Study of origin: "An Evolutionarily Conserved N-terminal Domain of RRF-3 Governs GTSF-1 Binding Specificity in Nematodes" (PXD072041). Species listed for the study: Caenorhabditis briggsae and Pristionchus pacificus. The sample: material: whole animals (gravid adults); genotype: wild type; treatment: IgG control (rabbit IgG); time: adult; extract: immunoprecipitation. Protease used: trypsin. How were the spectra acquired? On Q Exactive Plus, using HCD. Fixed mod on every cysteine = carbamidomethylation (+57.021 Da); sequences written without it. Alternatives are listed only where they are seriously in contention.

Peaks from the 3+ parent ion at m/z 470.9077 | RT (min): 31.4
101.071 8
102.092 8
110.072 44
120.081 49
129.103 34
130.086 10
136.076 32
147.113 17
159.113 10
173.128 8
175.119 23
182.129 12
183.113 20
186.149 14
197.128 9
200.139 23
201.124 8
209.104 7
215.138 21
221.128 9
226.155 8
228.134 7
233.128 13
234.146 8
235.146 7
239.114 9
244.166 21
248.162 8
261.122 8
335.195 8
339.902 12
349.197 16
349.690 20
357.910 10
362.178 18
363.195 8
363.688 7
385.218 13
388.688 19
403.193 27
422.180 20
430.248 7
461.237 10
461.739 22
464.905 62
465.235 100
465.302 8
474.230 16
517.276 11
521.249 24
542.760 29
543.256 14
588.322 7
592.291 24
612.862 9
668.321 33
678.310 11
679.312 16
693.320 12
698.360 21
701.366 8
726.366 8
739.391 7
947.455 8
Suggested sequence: QVVHAAHFVCSR (confidence 99%)
Modifications: only the fixed ones
Formula: C61H95N21O16S
Intensity explained: 50%
Cleavages seen: 8 of 11
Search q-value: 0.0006
Neutral mass: 1409.701 Da
Fragment assignments: {"101.071": "a1", "110.072": "immonium H", "120.081": "immonium F", "175.119": "y1", "200.139": "a2", "209.104": "internal HA", "228.134": "b2", "362.178": "y9+++", "363.195": "b7-H2O++", "363.688": "b7-NH3++", "403.193": "y6++", "422.180": "y3", "464.905": "prec-H2O+++", "465.235": "prec-NH3+++", "474.230": "y8++", "521.249": "y4", "542.760": "y9++", "588.322": "b6-H2O", "592.291": "y10++", "668.321": "y5", "726.366": "b7-NH3", "947.455": "y8"}